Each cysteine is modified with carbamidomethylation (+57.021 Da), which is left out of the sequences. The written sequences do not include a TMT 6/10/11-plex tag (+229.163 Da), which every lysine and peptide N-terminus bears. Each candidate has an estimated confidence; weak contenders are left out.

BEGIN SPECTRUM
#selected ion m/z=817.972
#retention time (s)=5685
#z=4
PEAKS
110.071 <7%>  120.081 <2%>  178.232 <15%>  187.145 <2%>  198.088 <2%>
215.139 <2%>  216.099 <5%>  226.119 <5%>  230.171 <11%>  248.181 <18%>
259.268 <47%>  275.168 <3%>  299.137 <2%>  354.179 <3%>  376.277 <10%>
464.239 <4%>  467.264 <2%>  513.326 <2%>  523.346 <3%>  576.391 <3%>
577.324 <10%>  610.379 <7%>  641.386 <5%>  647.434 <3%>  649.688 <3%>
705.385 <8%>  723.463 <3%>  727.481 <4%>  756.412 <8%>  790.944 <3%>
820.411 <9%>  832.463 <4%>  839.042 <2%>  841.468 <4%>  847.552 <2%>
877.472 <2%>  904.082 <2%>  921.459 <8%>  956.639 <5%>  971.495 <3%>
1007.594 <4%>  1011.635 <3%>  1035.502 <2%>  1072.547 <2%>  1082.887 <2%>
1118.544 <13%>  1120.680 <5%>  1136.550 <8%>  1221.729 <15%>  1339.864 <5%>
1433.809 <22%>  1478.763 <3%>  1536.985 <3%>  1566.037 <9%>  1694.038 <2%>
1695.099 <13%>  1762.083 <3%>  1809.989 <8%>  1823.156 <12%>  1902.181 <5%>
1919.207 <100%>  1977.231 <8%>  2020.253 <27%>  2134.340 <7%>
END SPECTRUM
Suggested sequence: M(+15.99)SIQDTNTITPQQLINIRPVIASIK (confidence 99%)
Backbone bonds with an ion: 16 of 24 | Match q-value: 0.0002 | Protein match: DNA-directed RNA polymerase subunit beta (rpoB, P37870) | Protein's organism: Bacillus subtilis | Neutral mass: 3267.859 Da | Residues whose order the peaks leave open: M1-S2, P11-Q12, N16-R18, P19-I21, S23-I24
Ions assigned:
mz,ion
376.277,y1
576.391,y3
647.434,y4
956.639,y7
1339.864,y10
1566.037,y12
847.552,y13^2
1919.207,y15
2020.253,y16
464.239,b2
577.324,b3
705.385,b4
820.411,b5
921.459,b6
1035.502,b7
1136.550,b8
839.042,y13-NH3^2
1902.181,y15-NH3
513.326,b3-CH4SO
641.386,b4-CH4SO
756.412,b5-CH4SO
1072.547,b8-CH4SO
1118.544,b8-H2O
187.145,TI-CO internal
198.088,TN-H2O internal
215.139,TI internal
216.099,TN internal
226.119,PQ internal
354.179,PQQ internal
467.264,PQQL internal
230.171,whole tag

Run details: Source species: Bacillus subtilis PY79. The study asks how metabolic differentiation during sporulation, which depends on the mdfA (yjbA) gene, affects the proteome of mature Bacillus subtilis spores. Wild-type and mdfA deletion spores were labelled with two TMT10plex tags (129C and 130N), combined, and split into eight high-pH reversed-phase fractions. The enzyme used for digestion was trypsin. Mass spectrometer: Orbitrap Fusion.